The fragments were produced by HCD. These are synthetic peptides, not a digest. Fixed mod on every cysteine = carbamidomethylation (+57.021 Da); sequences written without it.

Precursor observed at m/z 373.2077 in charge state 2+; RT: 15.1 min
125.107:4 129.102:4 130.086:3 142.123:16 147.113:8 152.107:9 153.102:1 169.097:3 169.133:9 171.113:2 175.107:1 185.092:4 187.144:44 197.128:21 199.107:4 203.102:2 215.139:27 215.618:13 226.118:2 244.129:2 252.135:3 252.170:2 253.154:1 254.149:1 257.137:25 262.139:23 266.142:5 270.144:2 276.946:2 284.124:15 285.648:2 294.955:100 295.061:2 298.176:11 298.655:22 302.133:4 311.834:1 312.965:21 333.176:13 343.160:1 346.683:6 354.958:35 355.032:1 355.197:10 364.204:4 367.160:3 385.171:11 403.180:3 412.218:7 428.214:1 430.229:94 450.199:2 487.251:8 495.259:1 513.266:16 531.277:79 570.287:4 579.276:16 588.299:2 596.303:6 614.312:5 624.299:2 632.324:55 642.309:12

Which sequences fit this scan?
LTTPADK (prob. 0.99)

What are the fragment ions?
129.10 y1-18
130.09 y1-17
147.11 y1
169.10 internal-PA
171.11 internal-TP-28
175.11 internal-TT-28
185.09 internal-TT-18
187.14 a2
197.13 b2-18
199.11 internal-TP
203.10 internal-TT
215.14 b2
215.62 y4^2
244.13 y2-18
252.14 internal-TPA-18
257.14 y5-18^2
262.14 y2
266.14 y5^2
270.14 internal-TPA
284.12 internal-PAD
298.18 b3-18
333.18 y3
364.20 precursor-18^2
385.17 internal-TPAD
412.22 y4-18
430.23 y4
513.27 y5-18
531.28 y5
614.31 y6-18
632.32 y6

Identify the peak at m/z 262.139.
The signal at m/z 262.139 is annotated y2: the last 2 residues (DK), charge 1+.

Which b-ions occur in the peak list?
b2.